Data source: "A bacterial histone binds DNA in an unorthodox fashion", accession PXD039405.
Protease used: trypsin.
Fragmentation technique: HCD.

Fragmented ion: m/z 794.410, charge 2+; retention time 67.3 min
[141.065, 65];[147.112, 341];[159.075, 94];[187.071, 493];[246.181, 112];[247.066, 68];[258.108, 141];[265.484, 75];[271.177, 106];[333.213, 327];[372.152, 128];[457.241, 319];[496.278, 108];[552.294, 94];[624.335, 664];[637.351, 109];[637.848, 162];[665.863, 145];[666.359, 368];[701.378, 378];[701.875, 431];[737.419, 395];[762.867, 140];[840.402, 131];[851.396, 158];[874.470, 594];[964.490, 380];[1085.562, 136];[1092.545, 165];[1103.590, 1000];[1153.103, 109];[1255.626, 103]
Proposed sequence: GEAGGITQHIGAYSVK
Confidence: secure
Also possible: nothing close
Chemical formula: C69H110N20O23
Monoisotopic mass: 1586.8053 Da
Share of listed intensity explained: 83%
Bonds covered: 12 of 15
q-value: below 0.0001
Protein: Translation initiation factor IF-2 (infB, Q6MMS6)
Organism: Bdellovibrio bacteriovorus
Neutral mass: 1586.805 Da
Residues the ladder does not order: G1-E2, T7-Q8, G11-A12
Peak labels:
[141.065, 65] n/a;[147.112, 341] y1;[159.075, 94] a2;[187.071, 493] b2;[246.181, 112] y2;[247.066, 68] n/a;[258.108, 141] b3;[265.484, 75] n/a;[271.177, 106] n/a;[333.213, 327] y3;[372.152, 128] b5;[457.241, 319] n/a;[496.278, 108] y4;[552.294, 94] y10^2;[624.335, 664] y6;[637.351, 109] y12^2;[637.848, 162] y12^2 M+1;[665.863, 145] y13^2;[666.359, 368] n/a;[701.378, 378] y14^2;[701.875, 431] y14^2 M+1;[737.419, 395] y7;[762.867, 140] n/a;[840.402, 131] n/a;[851.396, 158] b9;[874.470, 594] y8;[964.490, 380] b10;[1085.562, 136] y10-18;[1092.545, 165] b12;[1103.590, 1000] y10;[1153.103, 109] n/a;[1255.626, 103] b13